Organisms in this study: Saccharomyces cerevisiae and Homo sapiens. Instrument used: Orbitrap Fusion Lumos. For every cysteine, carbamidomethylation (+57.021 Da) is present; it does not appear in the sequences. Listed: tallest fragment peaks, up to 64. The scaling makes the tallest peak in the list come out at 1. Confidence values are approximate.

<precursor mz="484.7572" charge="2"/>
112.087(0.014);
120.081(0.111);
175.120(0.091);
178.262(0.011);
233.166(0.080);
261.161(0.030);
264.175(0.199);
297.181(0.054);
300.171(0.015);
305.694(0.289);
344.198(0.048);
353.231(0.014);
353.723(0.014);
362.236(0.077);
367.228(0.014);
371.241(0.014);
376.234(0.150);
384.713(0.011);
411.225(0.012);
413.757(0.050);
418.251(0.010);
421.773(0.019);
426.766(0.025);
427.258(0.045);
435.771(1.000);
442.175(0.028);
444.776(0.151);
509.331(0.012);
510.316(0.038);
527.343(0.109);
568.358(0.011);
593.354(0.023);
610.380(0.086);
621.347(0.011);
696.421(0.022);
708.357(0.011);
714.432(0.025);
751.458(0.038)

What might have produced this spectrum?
{"FIT(+79.97)PVRR": 0.99}

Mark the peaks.
435.77 -> prec-H3PO4++, 305.69 -> y5-H3PO4++, 264.18 -> y4++, 120.08 -> imm. F, 527.34 -> y4, 175.12 -> y1, 610.38 -> y5-H3PO4, 233.17 -> a2, 362.24 -> y6-H3PO4++, 344.20 -> b3-H3PO4, 510.32 -> y4-NH3, 261.16 -> b2, 442.18 -> b3, 696.42 -> b6-H3PO4, 112.09 -> imm. R-NH3, 353.23 -> int(PVR), 411.23 -> y6++, 509.33 -> y4-H2O, 708.36 -> y5